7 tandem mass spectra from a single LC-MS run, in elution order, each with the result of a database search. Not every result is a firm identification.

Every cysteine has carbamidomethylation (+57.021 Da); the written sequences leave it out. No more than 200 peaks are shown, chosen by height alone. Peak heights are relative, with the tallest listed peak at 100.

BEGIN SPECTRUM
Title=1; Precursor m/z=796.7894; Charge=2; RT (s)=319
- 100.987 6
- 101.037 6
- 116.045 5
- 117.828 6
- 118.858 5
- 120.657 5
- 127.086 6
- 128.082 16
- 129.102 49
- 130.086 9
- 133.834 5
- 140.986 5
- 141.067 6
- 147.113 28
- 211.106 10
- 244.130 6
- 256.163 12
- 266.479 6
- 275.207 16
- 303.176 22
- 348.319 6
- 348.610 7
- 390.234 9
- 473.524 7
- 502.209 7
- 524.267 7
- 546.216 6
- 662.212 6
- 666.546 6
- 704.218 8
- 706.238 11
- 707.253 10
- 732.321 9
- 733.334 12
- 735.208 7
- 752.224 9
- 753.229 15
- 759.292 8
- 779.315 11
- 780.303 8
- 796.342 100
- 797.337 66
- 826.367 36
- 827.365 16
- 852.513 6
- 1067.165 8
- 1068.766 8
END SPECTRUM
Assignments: no assignments
Putative peptide: unknown

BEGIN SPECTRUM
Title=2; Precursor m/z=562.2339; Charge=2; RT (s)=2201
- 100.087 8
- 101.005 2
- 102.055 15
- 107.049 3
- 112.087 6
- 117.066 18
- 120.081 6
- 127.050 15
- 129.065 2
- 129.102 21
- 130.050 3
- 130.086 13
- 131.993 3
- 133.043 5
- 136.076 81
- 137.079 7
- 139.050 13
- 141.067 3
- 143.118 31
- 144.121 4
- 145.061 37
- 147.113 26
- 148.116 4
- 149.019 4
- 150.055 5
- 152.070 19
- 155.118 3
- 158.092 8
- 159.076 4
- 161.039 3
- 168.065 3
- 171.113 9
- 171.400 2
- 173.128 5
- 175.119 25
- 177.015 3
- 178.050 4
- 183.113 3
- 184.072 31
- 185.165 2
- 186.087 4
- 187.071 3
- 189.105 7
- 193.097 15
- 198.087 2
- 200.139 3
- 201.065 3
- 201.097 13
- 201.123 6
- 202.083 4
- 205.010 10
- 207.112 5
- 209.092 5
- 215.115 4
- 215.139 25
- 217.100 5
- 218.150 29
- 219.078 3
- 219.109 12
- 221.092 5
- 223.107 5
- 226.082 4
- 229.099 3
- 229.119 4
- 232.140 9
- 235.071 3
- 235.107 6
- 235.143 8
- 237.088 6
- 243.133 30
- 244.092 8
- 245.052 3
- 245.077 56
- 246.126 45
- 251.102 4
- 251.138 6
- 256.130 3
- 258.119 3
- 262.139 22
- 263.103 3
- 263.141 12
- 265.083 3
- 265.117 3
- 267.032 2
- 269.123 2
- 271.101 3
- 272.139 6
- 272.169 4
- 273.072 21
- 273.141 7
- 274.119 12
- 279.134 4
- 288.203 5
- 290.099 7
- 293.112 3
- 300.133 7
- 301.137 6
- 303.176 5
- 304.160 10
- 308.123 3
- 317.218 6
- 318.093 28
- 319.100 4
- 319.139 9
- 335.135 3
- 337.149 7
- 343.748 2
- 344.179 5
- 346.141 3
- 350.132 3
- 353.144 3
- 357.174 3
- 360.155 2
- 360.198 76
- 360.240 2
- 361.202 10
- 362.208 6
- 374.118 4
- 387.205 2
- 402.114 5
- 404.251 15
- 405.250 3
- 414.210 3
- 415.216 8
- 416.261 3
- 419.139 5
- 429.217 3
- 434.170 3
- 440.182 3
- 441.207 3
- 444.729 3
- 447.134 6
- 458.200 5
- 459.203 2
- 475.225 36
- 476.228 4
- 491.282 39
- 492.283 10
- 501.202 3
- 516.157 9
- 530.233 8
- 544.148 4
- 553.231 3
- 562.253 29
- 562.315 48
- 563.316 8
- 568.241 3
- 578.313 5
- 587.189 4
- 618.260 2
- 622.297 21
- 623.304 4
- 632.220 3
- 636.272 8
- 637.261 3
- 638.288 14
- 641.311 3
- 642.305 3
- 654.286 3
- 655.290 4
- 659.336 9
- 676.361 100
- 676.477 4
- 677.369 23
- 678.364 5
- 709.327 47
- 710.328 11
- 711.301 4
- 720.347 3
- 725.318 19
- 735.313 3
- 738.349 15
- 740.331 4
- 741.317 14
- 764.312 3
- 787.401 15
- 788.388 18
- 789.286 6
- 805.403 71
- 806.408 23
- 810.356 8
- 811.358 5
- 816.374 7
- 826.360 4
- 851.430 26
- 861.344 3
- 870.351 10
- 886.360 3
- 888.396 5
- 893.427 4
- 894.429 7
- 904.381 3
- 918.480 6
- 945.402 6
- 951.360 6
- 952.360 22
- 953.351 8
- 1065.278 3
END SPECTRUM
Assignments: no assignments
Putative peptide: no confident match

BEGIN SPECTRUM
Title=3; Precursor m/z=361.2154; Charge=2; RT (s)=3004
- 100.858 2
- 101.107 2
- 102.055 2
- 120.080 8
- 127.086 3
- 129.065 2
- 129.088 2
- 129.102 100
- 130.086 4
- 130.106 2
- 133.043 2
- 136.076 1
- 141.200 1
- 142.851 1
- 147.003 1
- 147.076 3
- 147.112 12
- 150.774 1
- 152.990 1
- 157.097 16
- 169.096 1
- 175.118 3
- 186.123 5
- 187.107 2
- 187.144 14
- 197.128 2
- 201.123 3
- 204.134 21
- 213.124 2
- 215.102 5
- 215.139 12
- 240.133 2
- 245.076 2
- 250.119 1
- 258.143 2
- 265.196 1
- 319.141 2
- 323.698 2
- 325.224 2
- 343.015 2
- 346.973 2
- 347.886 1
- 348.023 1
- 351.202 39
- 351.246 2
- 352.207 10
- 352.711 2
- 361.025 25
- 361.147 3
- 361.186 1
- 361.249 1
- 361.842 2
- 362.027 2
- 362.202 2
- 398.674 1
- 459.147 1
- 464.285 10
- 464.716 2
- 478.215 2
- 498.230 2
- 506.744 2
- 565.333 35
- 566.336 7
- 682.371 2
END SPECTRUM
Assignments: 147.11 is y1+; 204.13 is y2+; 351.20 is y3+; 464.29 is y4+; 565.33 is y5+; 157.10 is b2+; 258.14 is b3+; 130.09 is y1-NH3+; 186.12 is y2-H2O+; 187.11 is y2-NH3+; 323.70 is y6-H2O++; 240.13 is b3-H2O+; 129.10 is a2+; 187.14 is internal-TL-CO; 197.13 is internal-TL-H2O; 201.12 is internal-VT; 215.14 is internal-TL; 101.11 is Imm-K; 120.08 is Imm-F; 130.11 is a2+ isotope; 352.21 is y3+ isotope; 566.34 is y5+ isotope
Putative peptide: GVTLFGK, probability 85%
Formula: C34H56N8O9
Theoretical neutral mass: 720.4170 Da
Backbone bonds with an ion: 5 of 6
Residues the ladder does not order: G1-V2

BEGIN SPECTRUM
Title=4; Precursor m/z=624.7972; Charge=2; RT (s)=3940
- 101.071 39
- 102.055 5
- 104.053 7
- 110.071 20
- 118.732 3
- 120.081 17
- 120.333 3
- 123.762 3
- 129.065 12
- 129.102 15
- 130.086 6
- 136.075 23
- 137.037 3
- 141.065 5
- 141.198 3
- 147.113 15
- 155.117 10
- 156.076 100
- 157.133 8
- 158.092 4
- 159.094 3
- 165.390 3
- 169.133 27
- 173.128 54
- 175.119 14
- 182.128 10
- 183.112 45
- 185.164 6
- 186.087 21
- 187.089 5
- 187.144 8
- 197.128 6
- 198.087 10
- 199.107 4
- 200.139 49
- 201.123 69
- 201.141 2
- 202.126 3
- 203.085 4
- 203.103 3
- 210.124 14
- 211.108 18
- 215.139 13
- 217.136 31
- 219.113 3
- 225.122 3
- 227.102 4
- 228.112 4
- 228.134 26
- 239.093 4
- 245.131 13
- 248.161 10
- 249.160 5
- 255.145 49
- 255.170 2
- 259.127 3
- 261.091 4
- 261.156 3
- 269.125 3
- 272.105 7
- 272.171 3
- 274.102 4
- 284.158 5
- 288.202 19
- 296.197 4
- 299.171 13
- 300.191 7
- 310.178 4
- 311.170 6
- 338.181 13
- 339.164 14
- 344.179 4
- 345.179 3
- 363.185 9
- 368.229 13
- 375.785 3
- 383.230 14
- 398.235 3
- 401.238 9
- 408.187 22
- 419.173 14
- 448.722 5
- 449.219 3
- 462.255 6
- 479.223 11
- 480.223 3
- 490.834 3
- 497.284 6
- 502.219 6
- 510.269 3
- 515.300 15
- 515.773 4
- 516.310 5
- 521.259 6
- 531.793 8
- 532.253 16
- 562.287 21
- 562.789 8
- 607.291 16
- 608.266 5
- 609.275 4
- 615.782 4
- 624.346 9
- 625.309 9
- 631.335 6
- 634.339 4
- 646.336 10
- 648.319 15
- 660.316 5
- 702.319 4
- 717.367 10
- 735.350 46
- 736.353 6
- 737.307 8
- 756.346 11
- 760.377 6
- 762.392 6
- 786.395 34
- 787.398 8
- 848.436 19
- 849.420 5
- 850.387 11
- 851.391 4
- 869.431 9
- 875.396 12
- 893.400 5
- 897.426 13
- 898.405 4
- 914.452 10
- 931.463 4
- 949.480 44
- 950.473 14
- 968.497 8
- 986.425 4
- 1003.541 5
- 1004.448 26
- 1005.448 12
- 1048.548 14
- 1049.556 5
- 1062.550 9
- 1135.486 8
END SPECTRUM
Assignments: 175.12 is y1+; 288.20 is y2+; 516.31 is y4+; 631.34 is y5+; 760.38 is y6+; 875.40 is y7+; 1004.45 is y8+; 1135.49 is y9+; 245.13 is b2+; 158.09 is y1-NH3+; 986.43 is y8-H2O+; 217.14 is a2+; 615.78 is p-H2O++; 102.06 is Imm-E; 104.05 is Imm-M; 1005.45 is y8+ isotope
Putative peptide: LMEDEDLDLR, probability 90%
Formula: C51H85N13O21S
Theoretical neutral mass: 1247.5704 Da
Backbone bonds with an ion: 8 of 9
Protein match: Uncharacterized protein (AXG93_4805s1070, A0A176VI45)
Organism: Marchantia polymorpha
Residues the ladder does not order: L7-D8

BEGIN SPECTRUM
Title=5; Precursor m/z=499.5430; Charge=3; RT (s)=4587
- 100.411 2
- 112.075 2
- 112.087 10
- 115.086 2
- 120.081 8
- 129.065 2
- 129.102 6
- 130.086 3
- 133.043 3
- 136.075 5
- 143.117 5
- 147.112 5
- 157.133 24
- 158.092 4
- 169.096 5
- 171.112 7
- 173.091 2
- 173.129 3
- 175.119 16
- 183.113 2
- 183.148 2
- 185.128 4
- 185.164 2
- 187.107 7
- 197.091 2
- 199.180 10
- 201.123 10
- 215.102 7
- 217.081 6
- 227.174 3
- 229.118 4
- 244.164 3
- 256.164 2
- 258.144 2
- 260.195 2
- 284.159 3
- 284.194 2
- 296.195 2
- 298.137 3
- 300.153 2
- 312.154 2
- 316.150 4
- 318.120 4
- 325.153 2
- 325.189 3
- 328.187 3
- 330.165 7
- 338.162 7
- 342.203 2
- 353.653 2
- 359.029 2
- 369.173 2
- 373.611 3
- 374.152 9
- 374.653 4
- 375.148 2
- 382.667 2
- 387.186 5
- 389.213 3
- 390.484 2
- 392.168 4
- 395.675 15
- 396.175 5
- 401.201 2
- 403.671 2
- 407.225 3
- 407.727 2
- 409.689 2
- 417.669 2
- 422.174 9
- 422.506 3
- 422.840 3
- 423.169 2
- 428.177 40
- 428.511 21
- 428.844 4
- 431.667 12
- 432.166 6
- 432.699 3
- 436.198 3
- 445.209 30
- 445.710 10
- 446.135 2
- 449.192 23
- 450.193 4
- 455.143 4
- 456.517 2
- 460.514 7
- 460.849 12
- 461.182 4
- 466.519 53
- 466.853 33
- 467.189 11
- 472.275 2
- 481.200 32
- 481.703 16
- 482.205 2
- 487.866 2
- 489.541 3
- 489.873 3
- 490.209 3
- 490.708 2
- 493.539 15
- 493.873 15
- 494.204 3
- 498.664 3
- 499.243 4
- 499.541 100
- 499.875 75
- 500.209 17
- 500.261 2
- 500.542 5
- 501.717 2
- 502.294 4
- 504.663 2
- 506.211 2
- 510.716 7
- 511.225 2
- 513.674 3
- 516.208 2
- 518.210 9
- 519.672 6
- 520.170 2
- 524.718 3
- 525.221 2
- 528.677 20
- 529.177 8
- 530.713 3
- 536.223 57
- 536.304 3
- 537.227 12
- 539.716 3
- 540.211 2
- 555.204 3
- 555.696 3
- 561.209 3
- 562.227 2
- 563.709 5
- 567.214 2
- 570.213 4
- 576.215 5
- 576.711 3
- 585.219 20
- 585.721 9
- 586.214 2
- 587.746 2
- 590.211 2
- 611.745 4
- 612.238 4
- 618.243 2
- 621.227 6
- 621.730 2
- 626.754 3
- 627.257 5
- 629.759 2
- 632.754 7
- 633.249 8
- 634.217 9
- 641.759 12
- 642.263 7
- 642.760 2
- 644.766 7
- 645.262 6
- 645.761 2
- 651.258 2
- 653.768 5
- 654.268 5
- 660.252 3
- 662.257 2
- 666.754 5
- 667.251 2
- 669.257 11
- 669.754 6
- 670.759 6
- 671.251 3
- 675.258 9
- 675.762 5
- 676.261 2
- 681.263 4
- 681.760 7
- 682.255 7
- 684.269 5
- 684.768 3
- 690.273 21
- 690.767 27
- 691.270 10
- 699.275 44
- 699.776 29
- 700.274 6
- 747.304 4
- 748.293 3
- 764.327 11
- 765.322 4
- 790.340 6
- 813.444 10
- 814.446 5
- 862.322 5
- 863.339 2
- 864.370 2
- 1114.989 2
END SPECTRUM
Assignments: no assignments
Putative peptide: no confident match

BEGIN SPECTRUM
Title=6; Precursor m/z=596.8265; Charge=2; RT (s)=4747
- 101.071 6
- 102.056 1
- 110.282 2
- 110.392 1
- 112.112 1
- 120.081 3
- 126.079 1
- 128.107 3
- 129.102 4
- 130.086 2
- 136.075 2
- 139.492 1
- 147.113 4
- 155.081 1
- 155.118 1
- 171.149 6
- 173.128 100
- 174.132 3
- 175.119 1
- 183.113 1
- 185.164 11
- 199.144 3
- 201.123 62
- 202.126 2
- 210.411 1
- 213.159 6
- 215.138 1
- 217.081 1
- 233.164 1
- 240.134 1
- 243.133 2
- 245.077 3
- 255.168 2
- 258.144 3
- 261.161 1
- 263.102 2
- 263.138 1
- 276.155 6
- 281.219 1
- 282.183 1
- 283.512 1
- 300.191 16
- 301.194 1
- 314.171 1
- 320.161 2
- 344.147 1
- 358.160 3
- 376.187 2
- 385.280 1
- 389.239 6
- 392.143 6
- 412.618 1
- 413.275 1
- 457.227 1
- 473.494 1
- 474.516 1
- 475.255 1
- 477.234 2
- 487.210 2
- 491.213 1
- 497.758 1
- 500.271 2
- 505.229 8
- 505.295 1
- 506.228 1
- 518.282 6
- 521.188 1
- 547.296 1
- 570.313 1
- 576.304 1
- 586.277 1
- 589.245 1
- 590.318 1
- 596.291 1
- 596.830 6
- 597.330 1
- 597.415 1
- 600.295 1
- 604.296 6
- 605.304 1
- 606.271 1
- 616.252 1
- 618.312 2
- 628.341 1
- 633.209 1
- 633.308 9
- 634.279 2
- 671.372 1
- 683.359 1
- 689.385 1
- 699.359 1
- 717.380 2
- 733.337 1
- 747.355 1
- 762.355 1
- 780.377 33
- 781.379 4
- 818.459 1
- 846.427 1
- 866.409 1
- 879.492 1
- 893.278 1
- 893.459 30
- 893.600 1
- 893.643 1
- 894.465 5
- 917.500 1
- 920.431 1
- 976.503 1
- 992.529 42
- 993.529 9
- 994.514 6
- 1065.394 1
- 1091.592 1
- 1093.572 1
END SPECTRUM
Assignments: 147.11 is y1+; 276.16 is y2+; 389.24 is y3+; 518.28 is y4+; 992.53 is y9+; 201.12 is b2+; 258.14 is b3+; 917.50 is b9+; 129.10 is y1-H2O+; 130.09 is y1-NH3+; 500.27 is y4-H2O+; 183.11 is b2-H2O+; 240.13 is b3-H2O+; 173.13 is a2+; 215.14 is internal-EL-CO; 217.08 is internal-SE; 243.13 is internal-EL; 102.06 is Imm-E; 174.13 is a2+ isotope; 202.13 is b2+ isotope; 993.53 is y9+ isotope
Putative peptide: SLGKTTSELEK, probability 70%

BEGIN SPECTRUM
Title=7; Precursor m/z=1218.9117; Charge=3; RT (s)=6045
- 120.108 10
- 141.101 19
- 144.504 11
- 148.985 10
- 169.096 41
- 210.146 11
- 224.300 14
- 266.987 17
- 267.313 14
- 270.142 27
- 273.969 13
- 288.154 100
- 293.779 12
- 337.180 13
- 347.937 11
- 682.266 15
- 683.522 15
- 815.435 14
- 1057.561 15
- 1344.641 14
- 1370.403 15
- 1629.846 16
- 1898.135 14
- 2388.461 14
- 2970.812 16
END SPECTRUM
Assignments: no assignments
Putative peptide: no reliable match

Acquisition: Sample: Marchantia polymorpha. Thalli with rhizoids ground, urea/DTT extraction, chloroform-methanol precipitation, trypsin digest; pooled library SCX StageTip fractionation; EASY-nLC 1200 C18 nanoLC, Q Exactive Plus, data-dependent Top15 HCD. Sample conditions: run type: fraction series; material: thallus with rhizoids; pooled conditions: Tak-1, Tak-2, Mpfer-1, Mpmri-1; extract: strong cation exchange fractionation; fraction: SCX fraction 5. Protease for the digest: trypsin. Fragmentation was carried out by HCD, with Q Exactive Plus as the instrument.